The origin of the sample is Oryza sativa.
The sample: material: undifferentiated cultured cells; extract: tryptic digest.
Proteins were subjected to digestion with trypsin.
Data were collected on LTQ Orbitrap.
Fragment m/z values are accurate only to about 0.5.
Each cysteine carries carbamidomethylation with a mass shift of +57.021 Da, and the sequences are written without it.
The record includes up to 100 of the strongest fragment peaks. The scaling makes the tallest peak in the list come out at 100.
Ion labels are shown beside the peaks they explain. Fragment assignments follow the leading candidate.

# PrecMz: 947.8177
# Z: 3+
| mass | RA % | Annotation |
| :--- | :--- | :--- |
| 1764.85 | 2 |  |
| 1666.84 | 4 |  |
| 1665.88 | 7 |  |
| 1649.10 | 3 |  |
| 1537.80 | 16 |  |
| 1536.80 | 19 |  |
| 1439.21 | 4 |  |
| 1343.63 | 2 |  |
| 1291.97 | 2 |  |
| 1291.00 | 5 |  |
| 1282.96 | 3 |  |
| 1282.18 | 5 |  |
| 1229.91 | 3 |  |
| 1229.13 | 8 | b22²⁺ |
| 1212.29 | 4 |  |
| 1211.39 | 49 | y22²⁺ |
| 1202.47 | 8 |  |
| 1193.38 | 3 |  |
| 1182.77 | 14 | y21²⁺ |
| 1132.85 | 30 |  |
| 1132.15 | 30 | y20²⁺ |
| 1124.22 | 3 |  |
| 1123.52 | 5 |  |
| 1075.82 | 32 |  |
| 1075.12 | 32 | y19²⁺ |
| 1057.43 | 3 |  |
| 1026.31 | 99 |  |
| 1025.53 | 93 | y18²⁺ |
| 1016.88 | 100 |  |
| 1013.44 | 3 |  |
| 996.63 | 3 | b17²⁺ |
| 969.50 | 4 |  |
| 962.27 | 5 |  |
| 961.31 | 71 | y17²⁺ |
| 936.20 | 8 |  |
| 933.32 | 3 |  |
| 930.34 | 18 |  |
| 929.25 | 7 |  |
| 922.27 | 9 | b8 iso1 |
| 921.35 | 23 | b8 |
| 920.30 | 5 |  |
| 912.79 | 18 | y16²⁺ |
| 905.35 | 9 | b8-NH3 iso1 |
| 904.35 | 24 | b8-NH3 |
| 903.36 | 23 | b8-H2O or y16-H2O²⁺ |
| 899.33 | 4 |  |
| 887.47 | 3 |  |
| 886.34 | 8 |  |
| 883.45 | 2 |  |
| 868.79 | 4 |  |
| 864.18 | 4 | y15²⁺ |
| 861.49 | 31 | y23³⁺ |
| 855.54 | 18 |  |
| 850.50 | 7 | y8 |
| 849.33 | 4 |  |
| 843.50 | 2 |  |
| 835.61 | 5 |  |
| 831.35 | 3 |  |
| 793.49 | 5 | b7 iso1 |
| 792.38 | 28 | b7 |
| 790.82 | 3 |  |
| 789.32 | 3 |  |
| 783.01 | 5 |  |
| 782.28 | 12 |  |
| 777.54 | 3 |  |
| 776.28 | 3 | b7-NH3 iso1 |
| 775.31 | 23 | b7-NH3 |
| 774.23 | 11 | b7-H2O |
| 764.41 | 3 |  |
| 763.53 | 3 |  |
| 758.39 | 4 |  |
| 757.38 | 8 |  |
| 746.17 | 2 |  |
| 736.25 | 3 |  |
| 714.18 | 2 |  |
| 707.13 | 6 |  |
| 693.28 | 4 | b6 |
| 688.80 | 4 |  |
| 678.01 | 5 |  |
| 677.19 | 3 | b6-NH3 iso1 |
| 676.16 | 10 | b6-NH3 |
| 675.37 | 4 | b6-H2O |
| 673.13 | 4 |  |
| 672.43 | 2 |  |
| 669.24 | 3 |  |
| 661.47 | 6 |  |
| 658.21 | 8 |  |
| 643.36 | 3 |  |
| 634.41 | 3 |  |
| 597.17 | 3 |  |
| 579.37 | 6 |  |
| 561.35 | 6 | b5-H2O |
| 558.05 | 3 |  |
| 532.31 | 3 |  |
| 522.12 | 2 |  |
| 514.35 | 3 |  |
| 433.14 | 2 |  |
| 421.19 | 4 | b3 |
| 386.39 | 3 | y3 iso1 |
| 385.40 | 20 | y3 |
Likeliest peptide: FLCGTNVEPPPFESFLRPGVPDPIR
Match confidence: secure
Not ruled out: none
Molecular formula: C131H197N33O36S | Monoisotopic mass: 2840.4320 Da | Precursor error: -0.2 ppm | Bonds covered: 11 of 24 | Protein: Os03g0282900 protein (Os03g0282900, Q0DSX5) | Stretches of unproven order: F1-L2, P11-R17, P18-D22, P23-R25